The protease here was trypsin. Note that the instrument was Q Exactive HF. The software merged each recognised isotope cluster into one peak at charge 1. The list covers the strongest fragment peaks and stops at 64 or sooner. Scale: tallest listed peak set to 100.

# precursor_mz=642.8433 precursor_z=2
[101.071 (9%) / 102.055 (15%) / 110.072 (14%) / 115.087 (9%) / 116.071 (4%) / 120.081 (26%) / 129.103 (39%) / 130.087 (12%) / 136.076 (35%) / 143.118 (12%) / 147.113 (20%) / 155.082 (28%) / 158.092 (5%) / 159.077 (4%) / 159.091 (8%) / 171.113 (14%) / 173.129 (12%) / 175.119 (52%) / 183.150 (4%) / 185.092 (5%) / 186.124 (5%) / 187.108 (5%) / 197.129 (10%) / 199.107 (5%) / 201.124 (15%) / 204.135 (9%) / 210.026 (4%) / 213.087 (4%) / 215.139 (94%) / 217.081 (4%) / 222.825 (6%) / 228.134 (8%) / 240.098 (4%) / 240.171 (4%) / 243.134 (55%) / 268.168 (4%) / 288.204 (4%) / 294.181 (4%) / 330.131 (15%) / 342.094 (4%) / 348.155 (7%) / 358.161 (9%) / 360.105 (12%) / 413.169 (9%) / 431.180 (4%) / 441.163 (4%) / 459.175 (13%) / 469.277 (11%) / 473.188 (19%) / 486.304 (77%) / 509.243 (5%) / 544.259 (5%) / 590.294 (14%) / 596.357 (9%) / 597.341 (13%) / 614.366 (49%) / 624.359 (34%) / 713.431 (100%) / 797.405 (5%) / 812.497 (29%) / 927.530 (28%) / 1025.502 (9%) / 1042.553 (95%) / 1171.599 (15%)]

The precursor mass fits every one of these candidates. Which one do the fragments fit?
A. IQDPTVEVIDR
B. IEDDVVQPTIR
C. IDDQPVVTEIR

IEDDVVQPTIR (B). In terms of matched b and y ions, the counts are 2 for A, 12 for B and 3 for C.

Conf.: 99%
Peak annotations:
101.071 imm Q
102.055 imm E
158.092 y_1-NH3
171.113 int(PT-CO)
175.119 y_1
199.107 int(PT)
215.139 a_2
228.134 int(VQ)
243.134 b_2
288.204 y_2
330.131 int(DDV)
342.094 int(EDD-H2O)
358.161 b_3
360.105 int(EDD)
459.175 int(EDDV)
469.277 y_4-NH3
473.188 b_4
486.304 y_4
596.357 y_5-H2O
597.341 y_5-NH3
614.366 y_5
713.431 y_6
812.497 y_7
927.530 y_8
1042.553 y_9
1171.599 y_10